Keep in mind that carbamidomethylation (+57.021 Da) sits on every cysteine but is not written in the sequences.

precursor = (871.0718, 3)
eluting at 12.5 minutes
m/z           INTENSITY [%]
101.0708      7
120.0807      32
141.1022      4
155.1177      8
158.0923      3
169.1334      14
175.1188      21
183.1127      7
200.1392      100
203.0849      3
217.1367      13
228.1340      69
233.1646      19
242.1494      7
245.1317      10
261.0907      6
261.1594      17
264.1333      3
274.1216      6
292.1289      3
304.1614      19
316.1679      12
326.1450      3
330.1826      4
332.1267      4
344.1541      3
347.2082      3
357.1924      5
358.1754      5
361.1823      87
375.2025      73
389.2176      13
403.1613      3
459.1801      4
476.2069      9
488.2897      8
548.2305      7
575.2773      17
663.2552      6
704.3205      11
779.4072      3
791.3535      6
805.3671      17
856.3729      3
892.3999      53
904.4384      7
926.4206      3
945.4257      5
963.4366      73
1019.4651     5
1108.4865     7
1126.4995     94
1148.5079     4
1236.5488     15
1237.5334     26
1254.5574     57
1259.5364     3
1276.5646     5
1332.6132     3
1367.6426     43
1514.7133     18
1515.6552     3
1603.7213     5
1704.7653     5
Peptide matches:
* LMAAMEIFTAQQQEDIKDEDER	99%
Elemental formula: C109H175N29O41S2
Monoisotopic mass: 2610.1942 Da
Share of listed intensity explained: 16%
Cleavages seen: 14 of 21
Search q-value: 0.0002
Neutral mass: 2610.194 Da
What each peak is: F immonium = 120.0807 | y1+ = 175.1188 | y2+ = 304.1614 | a2+ = 217.1367 | b3+ = 316.1679 | b2+ = 245.1317 | y7+ = 904.4384 | Q immonium = 101.0708 | y4+ = 548.2305 | y6+ = 791.3535 | y5+ = 663.2552 | y13+ = 1603.7213 | y10+ = 1276.5646 | y8+ = 1019.4651 | y14+ = 1704.7653 | y9+ = 1148.5079 | y15++ = 926.4206 | y12-NH3+ = 1515.6552 | y1-NH3+ = 158.0923 | y10-NH3+ = 1259.5364

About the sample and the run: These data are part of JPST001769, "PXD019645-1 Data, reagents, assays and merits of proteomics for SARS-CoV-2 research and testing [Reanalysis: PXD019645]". The data also served to build spectral libraries for DIA and PRM assays of SARS-CoV-2 proteins. Digested with trypsin. Analysis was carried out on Orbitrap Fusion Lumos.